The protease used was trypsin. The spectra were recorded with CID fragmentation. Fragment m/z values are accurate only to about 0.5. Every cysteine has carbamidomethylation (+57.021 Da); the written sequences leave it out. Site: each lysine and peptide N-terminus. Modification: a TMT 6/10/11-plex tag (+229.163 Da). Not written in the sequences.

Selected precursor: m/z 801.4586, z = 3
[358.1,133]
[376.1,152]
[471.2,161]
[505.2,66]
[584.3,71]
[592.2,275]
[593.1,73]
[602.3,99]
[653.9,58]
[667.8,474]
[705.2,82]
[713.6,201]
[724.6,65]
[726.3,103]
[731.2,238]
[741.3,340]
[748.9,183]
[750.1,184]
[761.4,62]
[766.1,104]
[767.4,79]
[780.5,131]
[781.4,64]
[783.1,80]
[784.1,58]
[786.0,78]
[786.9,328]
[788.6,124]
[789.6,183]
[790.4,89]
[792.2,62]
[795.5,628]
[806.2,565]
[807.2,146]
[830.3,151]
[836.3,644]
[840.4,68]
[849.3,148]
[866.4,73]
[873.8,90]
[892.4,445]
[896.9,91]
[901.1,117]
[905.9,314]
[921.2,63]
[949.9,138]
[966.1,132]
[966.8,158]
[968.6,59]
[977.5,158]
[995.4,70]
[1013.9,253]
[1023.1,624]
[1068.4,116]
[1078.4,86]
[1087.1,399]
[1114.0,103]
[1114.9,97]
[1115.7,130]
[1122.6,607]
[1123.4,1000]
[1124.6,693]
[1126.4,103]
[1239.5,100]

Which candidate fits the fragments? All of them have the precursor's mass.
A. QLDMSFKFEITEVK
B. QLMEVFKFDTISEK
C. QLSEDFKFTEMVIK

It's B: QLMEVFKFDTISEK. The number of matched b and y ions is 9 for A, 25 for B and 8 for C.

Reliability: near certain, 99%
Matched peaks:
y10++: 836.3
parent-H2O+++: 795.5
y13++: 1023.1
y5+: 806.2
b7++: 667.8
b8++: 741.3
y9++: 786.9
b11++: 905.9
y3+: 592.2
b13++ or y13-H2O++: 1013.9
b4+: 731.2
y8++: 713.6
b2+: 471.2
y12++: 966.8
b6+: 977.5
y1+: 376.1
b5+: 830.3
b10++: 849.3
y5+ isotope: 807.2
b12++: 949.9
b1+: 358.1
y11++: 901.1
y7+: 1068.4
b3+: 602.3
b11-H2O++: 896.9
y4+: 705.2
y3+ isotope: 593.1
b3-H2O+: 584.3
b10-H2O++: 840.4
y2+: 505.2